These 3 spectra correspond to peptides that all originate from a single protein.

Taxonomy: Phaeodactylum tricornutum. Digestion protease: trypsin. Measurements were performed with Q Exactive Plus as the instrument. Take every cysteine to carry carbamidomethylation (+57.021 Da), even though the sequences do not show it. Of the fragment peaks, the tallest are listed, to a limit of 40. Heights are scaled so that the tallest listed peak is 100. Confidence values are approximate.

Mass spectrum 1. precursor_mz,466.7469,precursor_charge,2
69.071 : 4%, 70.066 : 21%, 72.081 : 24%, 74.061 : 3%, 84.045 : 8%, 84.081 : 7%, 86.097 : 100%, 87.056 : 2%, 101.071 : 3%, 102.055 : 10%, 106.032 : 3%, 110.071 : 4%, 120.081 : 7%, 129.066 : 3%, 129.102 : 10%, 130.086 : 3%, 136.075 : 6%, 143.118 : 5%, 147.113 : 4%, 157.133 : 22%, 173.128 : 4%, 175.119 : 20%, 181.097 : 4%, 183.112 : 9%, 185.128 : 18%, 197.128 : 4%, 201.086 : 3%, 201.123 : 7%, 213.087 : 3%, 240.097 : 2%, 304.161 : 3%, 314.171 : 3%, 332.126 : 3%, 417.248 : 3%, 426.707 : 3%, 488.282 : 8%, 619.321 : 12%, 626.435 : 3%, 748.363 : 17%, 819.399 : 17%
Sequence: IAEMALER
Chance of being right: 99%
Fragment annotation: 175.119 [y(1)] | 304.161 [y(2)] | 417.248 [y(3)] | 488.282 [y(4)] | 619.321 [y(5)] | 748.363 [y(6)] | 819.399 [y(7)] | 185.128 [b(2)] | 314.171 [b(3)] | 157.133 [a(2)] | 201.086 [internal-AE] | 332.126 [internal-AEM] | 84.045 [E-H2O immonium] | 86.097 [L/I immonium] | 102.055 [E immonium]

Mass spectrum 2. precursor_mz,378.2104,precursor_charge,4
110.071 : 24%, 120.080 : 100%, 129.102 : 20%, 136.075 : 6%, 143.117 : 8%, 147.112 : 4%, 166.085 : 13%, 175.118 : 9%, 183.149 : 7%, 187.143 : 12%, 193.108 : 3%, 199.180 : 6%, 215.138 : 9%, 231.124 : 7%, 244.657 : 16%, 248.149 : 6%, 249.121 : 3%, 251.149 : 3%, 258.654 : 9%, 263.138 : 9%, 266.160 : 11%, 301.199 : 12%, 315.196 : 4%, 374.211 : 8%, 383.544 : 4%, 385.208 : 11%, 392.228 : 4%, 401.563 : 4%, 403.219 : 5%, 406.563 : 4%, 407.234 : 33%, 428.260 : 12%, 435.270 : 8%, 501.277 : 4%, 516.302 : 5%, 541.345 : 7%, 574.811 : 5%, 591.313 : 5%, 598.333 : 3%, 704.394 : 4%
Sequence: HKHIIDKEFVPF
Chance of being right: 99%
Fragment annotation: 166.085 [y(1)] | 263.138 [y(2)] | 266.160 [b(2)] | 403.219 [b(3)] | 516.302 [b(4)] | 258.654 [b(4)++] | 315.196 [b(5)++] | 501.277 [b(8)++] | 574.811 [b(9)++] | 383.544 [b(9)+++] | 248.149 [b(2)-H2O] | 385.208 [b(3)-H2O] | 193.108 [b(3)-H2O++] | 251.149 [internal-HI] | 110.071 [H immonium] | 120.080 [F immonium]

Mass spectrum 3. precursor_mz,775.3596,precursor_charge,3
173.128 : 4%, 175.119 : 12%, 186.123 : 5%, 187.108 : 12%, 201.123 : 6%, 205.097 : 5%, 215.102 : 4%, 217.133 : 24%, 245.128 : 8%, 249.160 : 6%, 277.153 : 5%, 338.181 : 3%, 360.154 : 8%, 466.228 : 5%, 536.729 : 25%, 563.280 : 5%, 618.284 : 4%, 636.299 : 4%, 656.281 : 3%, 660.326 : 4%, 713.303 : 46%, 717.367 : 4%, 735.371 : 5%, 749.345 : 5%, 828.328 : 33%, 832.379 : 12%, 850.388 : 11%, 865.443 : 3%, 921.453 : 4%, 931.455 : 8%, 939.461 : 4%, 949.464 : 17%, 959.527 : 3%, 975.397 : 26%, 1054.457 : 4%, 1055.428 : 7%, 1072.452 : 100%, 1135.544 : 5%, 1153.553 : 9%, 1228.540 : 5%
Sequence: DVGKYDATVFGVPFDGGCTYR
Chance of being right: 99%
Fragment annotation: 175.119 [y(1)] | 338.181 [y(2)] | 656.281 [y(5)] | 713.303 [y(6)] | 828.328 [y(7)] | 975.397 [y(8)] | 1072.452 [y(9)] | 536.729 [y(9)++] | 1228.540 [y(11)] | 215.102 [b(2)] | 563.280 [b(5)] | 749.345 [b(7)] | 850.388 [b(8)] | 949.464 [b(9)] | 1153.553 [b(11)] | 1055.428 [y(9)-NH3] | 832.379 [b(8)-H2O] | 931.455 [b(9)-H2O] | 466.228 [b(9)-H2O++] | 1135.544 [b(11)-H2O] | 187.108 [a(2)] | 173.128 [internal-TV-CO] | 186.123 [internal-GK] | 201.123 [internal-TV] | 205.097 [internal-FG] | 217.133 [internal-PF-CO] | 245.128 [internal-PF] | 360.154 [internal-PFD]

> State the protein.
Agmatinase (PHATRDRAFT_40880, B7GCN5).

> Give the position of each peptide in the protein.
DVGKYDATVFGVPFDGGCTYR (115-135), IAEMALER (306-313), HKHIIDKEFVPF (405-416).

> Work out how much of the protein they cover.
The peptides include 41 of the 416 residues of the protein (10%).